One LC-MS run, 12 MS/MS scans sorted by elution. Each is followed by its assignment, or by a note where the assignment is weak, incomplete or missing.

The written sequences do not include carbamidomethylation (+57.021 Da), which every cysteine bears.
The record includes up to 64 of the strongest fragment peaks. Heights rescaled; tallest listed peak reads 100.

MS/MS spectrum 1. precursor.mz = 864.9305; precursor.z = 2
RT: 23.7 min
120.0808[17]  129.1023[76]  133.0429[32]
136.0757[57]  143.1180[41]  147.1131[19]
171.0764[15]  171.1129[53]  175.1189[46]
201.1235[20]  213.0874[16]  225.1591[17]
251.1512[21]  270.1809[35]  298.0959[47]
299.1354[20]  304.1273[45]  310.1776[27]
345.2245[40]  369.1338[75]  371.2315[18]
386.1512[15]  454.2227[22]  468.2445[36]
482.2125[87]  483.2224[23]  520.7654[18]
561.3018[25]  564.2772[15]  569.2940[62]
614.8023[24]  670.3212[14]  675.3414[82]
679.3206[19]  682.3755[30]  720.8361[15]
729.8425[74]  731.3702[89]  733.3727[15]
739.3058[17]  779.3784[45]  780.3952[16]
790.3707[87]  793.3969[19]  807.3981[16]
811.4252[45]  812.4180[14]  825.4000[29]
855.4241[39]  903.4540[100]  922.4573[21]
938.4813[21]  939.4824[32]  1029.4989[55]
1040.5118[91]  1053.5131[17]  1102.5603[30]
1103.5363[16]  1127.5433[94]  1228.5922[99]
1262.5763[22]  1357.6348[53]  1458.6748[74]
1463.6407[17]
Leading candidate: GLVTETSHLDSNEGIR at M+1 (prob. 99%)
Formula: C71H118N22O28
Bond coverage: 12 of 15
Fragment ions: a2 = 143.1180 | b2 = 171.1129 | y1 = 175.1189 | internal-VT = 201.1235 | internal-HL = 251.1512 | b3 = 270.1809 | y3 = 345.2245 | b4 = 371.2315 | y10^2+ = 564.2772 | y11^2+ = 614.8023 | y12-H2O^2+ = 670.3212 | y6 = 675.3414 | y12^2+ = 679.3206 | b14^2+ = 720.8361 | y13^2+ = 729.8425 | y14^2+ = 779.3784 | y7 = 790.3707 | b8-H2O = 807.3981 | p-H2O^2+ = 855.4241 | y8 = 903.4540 | y9 = 1040.5118 | b10 = 1053.5131 | y10 = 1127.5433 | y11 = 1228.5922 | y12 = 1357.6348 | y13 = 1458.6748

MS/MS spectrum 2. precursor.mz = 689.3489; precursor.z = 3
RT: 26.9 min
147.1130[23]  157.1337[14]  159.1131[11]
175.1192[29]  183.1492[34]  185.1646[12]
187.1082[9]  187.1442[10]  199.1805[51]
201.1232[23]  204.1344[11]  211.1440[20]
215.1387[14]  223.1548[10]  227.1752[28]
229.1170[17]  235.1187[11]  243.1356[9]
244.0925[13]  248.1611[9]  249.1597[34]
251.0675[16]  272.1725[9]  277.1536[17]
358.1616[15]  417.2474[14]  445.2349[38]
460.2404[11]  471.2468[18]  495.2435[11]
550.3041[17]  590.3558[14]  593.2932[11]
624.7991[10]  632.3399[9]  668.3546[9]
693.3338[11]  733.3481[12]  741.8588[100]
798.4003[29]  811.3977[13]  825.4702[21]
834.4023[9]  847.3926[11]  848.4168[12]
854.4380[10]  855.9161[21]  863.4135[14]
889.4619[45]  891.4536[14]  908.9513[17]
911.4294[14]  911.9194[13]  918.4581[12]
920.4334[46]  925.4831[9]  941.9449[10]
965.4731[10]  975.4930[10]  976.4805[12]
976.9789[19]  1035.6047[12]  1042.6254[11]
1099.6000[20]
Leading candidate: ILEDIPHYGQ[Deamidated]NRPDLER (prob. 55%) or ILEDIPHYGQN[Deamidated]RPDLER (prob. 40%)
Localization is not certain.
Fragment ions (first sequence): y1 = 175.1192 | a2 = 199.1805 | b2 = 227.1752 | internal-LED = 358.1616 | y3 = 417.2474 | b4 = 471.2468 | y10^2+ = 624.7991 | y11^2+ = 693.3338 | y12-NH3^2+ = 733.3481 | y12^2+ = 741.8588 | y13^2+ = 798.4003 | y14-NH3^2+ = 847.3926 | y14^2+ = 855.9161 | y15-H2O^2+ = 911.4294 | y15-NH3^2+ = 911.9194 | y15^2+ = 920.4334 | y16^2+ = 976.9789

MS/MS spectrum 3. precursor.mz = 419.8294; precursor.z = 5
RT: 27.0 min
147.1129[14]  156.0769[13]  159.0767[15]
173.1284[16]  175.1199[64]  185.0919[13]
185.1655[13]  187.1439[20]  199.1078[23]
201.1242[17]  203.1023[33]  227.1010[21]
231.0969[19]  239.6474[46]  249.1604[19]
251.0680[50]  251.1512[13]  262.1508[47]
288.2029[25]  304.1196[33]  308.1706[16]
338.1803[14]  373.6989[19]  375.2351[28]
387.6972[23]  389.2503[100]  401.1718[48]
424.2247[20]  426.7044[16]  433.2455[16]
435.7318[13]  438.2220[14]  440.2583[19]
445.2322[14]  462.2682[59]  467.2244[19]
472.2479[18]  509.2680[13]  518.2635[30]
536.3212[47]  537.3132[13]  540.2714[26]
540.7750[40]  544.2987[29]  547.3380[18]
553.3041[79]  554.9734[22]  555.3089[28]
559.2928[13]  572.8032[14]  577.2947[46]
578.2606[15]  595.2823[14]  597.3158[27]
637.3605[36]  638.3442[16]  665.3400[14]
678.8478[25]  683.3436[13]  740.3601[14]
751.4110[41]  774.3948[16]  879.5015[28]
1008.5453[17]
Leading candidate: TTEVHGLHLPEKNTFTIR at M+2 (prob. 99%)
Formula: C93H149N27O28
Bond coverage: 12 of 17
Fragment ions: y1 = 175.1199 | b2-H2O = 185.0919 | b2 = 203.1023 | y2 = 288.2029 | internal-HGL = 308.1706 | y3 = 389.2503 | b8^2+ = 438.2220 | y7^2+ = 440.2583 | internal-HGLH = 445.2322 | internal-TEVH = 467.2244 | y4 = 536.3212 | y9-H2O^2+ = 544.2987 | y9^2+ = 553.3041 | y14^3+ = 554.9734 | y14^3+ M+1 = 555.3089 | y5 = 637.3605 | y6 = 751.4110 | y7 = 879.5015 | y8 = 1008.5453

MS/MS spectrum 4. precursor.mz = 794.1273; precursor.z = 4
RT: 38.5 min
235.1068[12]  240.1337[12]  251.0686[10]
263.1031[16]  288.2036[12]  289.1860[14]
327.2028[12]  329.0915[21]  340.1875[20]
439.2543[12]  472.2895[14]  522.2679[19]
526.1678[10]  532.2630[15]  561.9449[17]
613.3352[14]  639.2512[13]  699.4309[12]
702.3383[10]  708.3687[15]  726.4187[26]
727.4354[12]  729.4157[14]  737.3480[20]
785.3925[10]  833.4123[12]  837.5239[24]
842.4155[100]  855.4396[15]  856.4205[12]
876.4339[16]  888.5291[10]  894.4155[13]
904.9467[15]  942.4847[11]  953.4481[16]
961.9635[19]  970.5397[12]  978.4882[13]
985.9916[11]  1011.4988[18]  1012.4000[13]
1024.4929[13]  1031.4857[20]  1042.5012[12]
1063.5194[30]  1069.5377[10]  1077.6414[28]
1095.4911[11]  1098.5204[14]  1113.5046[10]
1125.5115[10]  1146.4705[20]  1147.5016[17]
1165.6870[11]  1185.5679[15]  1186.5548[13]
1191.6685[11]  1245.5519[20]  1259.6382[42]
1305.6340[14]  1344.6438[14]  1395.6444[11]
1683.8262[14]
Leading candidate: EGCQSLKPAACSSLPLEVVDHVDEFDAAK at M+1 (prob. 90%)
Formula: C135H214N36O48S2
Bond coverage: 11 of 28
Fragment ions: internal-PAA = 240.1337 | y3 = 289.1860 | b3-H2O = 329.0915 | internal-PLE = 340.1875 | internal-PLEV = 439.2543 | y15^3+ = 561.9449 | y13^2+ = 737.3480 | y23^3+ = 833.4123 | y15^2+ = 842.4155 | y8 = 894.4155 | y17^2+ = 942.4847 | b9-H2O = 953.4481 | y18^2+ = 985.9916 | b10-H2O = 1024.4929 | y9 = 1031.4857 | b10 = 1042.5012 | y22^2+ = 1185.5679 | y12 = 1344.6438 | y15 = 1683.8262

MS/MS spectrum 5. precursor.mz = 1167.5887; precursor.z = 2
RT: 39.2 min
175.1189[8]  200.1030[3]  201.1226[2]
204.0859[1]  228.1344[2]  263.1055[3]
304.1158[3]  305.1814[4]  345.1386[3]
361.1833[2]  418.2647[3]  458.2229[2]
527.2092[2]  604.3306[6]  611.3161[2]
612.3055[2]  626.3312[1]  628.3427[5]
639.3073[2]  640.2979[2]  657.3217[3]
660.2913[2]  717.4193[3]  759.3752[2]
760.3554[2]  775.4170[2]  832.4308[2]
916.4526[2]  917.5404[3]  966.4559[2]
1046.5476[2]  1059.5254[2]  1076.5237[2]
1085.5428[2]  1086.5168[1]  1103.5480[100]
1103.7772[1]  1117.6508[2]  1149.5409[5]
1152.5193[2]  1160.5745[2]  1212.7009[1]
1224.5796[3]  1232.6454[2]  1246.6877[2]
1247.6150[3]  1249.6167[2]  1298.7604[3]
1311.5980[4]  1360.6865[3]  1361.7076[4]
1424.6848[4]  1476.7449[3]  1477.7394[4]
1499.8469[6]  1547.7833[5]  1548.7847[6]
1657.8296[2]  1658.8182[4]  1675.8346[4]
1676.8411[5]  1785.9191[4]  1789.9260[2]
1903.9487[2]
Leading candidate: AQTENIQADDESLSLLGEIGTK at M+2 (prob. 98%)
Formula: C97H162N26O40
Bond coverage: 12 of 21
Fragment ions: b2 = 200.1030 | y3 = 305.1814 | internal-TEN = 345.1386 | y4 = 418.2647 | internal-TENI = 458.2229 | b5-NH3 = 527.2092 | y6 = 604.3306 | b6-H2O = 639.3073 | b6-NH3 = 640.2979 | b6 = 657.3217 | y7 = 717.4193 | y9 = 917.5404 | y11 = 1117.6508 | y12 = 1246.6877 | y13 = 1361.7076 | y14 = 1476.7449 | y14 M+1 = 1477.7394 | y15 = 1547.7833 | y15 M+1 = 1548.7847 | y16-H2O = 1657.8296 | y16-NH3 = 1658.8182 | y16 = 1675.8346 | y16 M+1 = 1676.8411

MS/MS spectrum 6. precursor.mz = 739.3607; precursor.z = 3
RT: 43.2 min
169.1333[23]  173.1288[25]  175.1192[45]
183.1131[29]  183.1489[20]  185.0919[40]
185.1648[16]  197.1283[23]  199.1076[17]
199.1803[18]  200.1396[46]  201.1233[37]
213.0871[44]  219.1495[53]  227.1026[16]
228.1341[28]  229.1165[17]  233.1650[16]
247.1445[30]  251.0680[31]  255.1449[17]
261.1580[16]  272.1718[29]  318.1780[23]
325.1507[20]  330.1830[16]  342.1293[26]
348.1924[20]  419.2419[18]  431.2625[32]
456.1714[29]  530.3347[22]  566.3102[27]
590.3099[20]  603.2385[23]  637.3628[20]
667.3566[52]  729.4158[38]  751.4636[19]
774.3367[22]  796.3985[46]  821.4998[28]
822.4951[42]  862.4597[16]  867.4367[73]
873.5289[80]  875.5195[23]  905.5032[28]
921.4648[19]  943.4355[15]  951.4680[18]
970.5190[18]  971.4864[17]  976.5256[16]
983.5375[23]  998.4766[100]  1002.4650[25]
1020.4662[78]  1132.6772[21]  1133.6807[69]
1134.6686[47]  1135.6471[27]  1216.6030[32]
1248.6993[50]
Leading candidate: FVVSHSTFDPVMAETFFPR at M+2 (prob. 99%)
Formula: C104H148N24O28S
Bond coverage: 9 of 18
Fragment ions: y1 = 175.1192 | a2 = 219.1495 | b2 = 247.1445 | y2-NH3 = 255.1449 | y2 = 272.1718 | y3 = 419.2419 | y4 = 566.3102 | y5 = 667.3566 | y6 = 796.3985 | y7 = 867.4367 | y8 = 998.4766 | b9-H2O = 1002.4650 | b11 = 1216.6030

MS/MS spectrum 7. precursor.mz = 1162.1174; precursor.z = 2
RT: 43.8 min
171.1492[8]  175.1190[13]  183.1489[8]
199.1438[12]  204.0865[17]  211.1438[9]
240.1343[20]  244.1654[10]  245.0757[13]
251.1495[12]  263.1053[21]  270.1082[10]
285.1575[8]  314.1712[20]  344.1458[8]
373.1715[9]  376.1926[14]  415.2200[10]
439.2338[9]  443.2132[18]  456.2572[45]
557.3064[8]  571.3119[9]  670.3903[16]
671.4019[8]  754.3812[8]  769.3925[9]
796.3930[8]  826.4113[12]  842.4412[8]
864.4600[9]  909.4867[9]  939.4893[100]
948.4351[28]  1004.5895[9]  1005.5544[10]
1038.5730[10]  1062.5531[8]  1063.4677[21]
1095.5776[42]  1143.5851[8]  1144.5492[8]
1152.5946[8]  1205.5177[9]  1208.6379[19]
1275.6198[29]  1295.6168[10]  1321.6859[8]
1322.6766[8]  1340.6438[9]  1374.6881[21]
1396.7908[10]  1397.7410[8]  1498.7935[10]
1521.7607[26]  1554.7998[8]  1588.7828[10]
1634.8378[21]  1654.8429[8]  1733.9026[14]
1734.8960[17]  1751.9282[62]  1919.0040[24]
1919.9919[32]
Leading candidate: VVDEKPTGTYLDEALFNGILK at M+1 (prob. 85%)
Formula: C106H168N24O34
Bond coverage: 6 of 20
Fragment ions: a2 = 171.1492 | b2 = 199.1438 | b3 = 314.1712 | a4 = 415.2200 | b4 = 443.2132 | b5 = 571.3119 | y9 = 1004.5895 | y19^2+ = 1062.5531 | p-H2O^2+ = 1152.5946 | y15 = 1654.8429 | y16-H2O = 1733.9026 | y16-NH3 = 1734.8960 | y16 = 1751.9282

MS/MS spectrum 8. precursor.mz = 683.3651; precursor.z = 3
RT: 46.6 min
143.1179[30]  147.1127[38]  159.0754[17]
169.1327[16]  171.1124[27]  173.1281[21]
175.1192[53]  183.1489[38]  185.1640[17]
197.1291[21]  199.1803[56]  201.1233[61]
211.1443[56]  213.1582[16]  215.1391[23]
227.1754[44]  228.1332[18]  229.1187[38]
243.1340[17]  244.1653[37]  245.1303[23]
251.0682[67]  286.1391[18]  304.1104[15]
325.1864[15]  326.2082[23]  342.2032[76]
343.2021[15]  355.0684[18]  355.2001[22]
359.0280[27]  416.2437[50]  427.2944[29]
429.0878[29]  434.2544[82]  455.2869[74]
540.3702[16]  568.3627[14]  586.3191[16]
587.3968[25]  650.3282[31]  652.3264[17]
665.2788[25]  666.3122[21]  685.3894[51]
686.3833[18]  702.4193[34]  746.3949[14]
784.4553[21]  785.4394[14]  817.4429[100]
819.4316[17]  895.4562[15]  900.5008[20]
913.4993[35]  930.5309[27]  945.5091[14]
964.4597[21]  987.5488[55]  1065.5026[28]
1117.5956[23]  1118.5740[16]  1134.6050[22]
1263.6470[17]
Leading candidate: TGLDAVVEFWIDDSLLVR (prob. 40%)
Fragment ions: b2 = 159.0754 | y1 = 175.1192 | a3 = 244.1653 | internal-GLD = 286.1391 | y6-NH3^2+ = 343.2021 | y5 = 587.3968 | y6-NH3 = 685.3894 | y6 = 702.4193 | y12^2+ = 746.3949 | y7 = 817.4429 | y8-NH3 = 913.4993 | y8 = 930.5309 | y16^2+ = 945.5091 | b10 = 1118.5740

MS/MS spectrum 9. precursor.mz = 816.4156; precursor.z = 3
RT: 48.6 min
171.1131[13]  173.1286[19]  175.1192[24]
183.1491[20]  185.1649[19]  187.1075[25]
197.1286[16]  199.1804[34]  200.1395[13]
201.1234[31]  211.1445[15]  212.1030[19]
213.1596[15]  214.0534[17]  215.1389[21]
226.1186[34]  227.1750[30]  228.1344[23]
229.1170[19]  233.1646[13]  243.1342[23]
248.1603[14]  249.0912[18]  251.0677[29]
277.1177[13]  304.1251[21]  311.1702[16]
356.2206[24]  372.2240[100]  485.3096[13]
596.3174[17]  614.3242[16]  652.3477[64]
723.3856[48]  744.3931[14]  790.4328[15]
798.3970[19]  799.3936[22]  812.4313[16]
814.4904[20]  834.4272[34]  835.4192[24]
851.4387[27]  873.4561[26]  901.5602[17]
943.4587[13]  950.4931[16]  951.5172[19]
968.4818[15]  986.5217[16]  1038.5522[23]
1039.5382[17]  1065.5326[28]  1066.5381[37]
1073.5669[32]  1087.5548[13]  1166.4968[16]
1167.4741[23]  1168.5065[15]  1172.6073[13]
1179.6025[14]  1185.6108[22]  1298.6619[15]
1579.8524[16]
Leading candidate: ILEIVDELDSM[Oxidation]VSIECVIPQK at M+1 (prob. 90%)
Formula: C106H180N24O37S2
Bond coverage: 9 of 20
Fragment ions: a2 = 199.1804 | b2 = 227.1750 | b3 = 356.2206 | y3 = 372.2240 | y4 = 485.3096 | y6 = 744.3931 | b7 = 812.4313 | y7 = 873.4561 | y8 = 986.5217 | y9 = 1073.5669

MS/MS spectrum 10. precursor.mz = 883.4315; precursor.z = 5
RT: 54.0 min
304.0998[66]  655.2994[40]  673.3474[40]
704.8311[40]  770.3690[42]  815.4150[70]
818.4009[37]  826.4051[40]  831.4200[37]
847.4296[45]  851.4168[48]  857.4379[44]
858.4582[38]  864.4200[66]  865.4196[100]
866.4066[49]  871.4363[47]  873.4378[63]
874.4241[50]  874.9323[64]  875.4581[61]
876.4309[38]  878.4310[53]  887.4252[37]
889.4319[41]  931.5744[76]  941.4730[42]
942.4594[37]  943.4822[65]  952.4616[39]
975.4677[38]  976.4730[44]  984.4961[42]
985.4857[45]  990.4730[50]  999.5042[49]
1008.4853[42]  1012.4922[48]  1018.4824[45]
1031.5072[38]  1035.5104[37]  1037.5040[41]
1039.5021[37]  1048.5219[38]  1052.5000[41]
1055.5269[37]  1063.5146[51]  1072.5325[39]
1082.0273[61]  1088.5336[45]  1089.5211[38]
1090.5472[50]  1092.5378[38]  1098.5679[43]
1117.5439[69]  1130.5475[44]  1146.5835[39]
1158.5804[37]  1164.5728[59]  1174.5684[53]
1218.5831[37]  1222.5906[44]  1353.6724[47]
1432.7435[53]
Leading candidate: DFDLKDFHYQVLSQGSSPLAFLEEHIENYVECVKEPK at M+2 (prob. 90%)
Formula: C200H296N48O63S
Bond coverage: 10 of 36
Fragment ions: b10^2+ = 655.2994 | b11^2+ = 704.8311 | y20^3+ = 815.4150 | y7-H2O = 871.4363 | y22^3+ = 873.4378 | y14-H2O^2+ = 878.4310 | y14^2+ = 887.4252 | y7 = 889.4319 | b17-H2O^2+ = 975.4677 | a8 = 990.4730 | y16-H2O^2+ = 999.5042 | y16^2+ = 1008.4853 | b8 = 1018.4824 | y17^2+ = 1082.0273 | b19^2+ = 1089.5211 | y18^2+ = 1117.5439 | y20^2+ = 1222.5906

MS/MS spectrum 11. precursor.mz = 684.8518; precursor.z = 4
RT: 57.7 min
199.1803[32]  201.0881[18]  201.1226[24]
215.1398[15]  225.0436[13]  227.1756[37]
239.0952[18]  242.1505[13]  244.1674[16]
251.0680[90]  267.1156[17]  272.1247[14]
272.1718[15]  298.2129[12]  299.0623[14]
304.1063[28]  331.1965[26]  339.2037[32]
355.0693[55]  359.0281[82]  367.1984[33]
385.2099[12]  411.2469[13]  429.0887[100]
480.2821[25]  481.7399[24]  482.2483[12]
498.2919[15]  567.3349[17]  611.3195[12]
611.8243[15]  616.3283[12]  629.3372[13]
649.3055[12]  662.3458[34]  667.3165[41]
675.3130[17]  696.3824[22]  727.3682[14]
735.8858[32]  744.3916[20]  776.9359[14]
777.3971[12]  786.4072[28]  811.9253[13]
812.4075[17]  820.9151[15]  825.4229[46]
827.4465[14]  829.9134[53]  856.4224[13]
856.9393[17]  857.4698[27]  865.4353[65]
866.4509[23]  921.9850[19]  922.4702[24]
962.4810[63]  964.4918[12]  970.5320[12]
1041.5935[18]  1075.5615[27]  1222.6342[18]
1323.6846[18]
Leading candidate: EAALIMYTLASTFTFLHEEGVVHR at M+1 (prob. 99%)
Formula: C125H191N31O36S
Bond coverage: 18 of 23
Fragment ions: internal-LI-CO = 199.1803 | b2 = 201.0881 | internal-TL = 215.1398 | internal-LI = 227.1756 | b3 = 272.1247 | internal-ALI = 298.2129 | b4-H2O = 367.1984 | b4 = 385.2099 | y3 = 411.2469 | b5-H2O = 480.2821 | y8^2+ = 481.7399 | b5 = 498.2919 | y5 = 567.3349 | b6-H2O = 611.3195 | y10^2+ = 611.8243 | b6 = 629.3372 | y11^2+ = 662.3458 | y6 = 696.3824 | y12-NH3^2+ = 727.3682 | y12^2+ = 735.8858 | y13-H2O^2+ = 777.3971 | y13^2+ = 786.4072 | y14-H2O^2+ = 820.9151 | y7 = 825.4229 | y14^2+ = 829.9134 | y15-H2O^2+ = 856.4224 | y15-NH3^2+ = 856.9393 | y15^2+ = 865.4353 | y16^2+ = 921.9850 | y8 = 962.4810 | y9 = 1075.5615 | y10 = 1222.6342 | y11 = 1323.6846

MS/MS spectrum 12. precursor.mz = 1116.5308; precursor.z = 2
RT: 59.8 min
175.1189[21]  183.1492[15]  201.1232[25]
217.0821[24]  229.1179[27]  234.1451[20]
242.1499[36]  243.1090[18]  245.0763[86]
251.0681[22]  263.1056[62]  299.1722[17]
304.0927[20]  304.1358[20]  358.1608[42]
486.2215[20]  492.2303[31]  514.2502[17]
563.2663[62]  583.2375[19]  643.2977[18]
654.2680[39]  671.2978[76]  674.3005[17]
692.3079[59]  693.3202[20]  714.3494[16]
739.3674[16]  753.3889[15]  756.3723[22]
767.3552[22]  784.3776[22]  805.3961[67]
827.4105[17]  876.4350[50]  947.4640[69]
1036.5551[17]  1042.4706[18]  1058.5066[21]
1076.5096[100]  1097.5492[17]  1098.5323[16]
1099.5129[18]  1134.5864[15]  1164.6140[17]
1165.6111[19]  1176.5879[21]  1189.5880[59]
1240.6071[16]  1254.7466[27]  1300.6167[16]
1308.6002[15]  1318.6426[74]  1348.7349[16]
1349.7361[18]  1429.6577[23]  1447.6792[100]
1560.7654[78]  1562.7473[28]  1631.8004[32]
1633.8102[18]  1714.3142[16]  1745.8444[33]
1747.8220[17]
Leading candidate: DELQNALEEIEAALEAEESK at M+1 (prob. 99%)
Formula: C93H151N23O40
Bond coverage: 17 of 19
Fragment ions: a2 = 217.0821 | y2 = 234.1451 | internal-LQ = 242.1499 | internal-QN = 243.1090 | b2 = 245.0763 | internal-NAL = 299.1722 | b3 = 358.1608 | b4 = 486.2215 | y4 = 492.2303 | y5 = 563.2663 | b5-NH3 = 583.2375 | b6-NH3 = 654.2680 | b6 = 671.2978 | y6-H2O = 674.3005 | y6 = 692.3079 | b7-NH3 = 767.3552 | b7 = 784.3776 | y7 = 805.3961 | y8 = 876.4350 | y9 = 947.4640 | b9 = 1042.4706 | y19^2+ = 1058.5066 | y10 = 1076.5096 | y11 = 1189.5880 | y12-H2O = 1300.6167 | y12 = 1318.6426 | y13-H2O = 1429.6577 | y13 = 1447.6792 | y14 = 1560.7654 | y15 = 1631.8004 | y16 = 1745.8444

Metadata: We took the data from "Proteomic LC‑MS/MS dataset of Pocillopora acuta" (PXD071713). Taxon: Pocillopora acuta. The study asks which coral proteins change at the onset of metamorphosis, from swimming planula to the metamorphosis-committed settler (stage 4). Pools of larvae from distinct brooding Pocillopora acuta parent colonies were sampled at both stages to consider maternal carry-over effects. Experimental condition: material: whole larvae (pool of 10); time: planula larva. The peptides result from digestion with trypsin. For these measurements the instrument was Q Exactive HF and fragmentation was done by HCD.